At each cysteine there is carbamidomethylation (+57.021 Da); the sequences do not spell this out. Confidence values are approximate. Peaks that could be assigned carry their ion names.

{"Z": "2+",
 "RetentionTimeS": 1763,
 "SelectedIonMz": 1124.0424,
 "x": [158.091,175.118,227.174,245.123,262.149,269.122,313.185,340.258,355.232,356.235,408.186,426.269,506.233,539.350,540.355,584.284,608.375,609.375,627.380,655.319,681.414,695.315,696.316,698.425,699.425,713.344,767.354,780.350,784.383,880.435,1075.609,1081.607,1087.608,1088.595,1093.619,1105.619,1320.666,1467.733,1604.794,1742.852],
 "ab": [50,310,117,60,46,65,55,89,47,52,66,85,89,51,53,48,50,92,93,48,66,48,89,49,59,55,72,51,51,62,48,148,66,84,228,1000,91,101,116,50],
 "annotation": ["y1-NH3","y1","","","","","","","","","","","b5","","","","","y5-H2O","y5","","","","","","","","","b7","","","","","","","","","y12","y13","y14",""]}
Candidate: (+26.02)-GGDLHHHFSGSVYAEPLLER
Chance of being right: 30%
Close rivals: nothing close
Measured neutral mass: 2246.070 Da

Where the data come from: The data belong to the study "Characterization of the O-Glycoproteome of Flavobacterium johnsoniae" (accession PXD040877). This one is from Flavobacterium johnsoniae UW101. Protein digestion was performed with trypsin. Spectra from Orbitrap Fusion Lumos.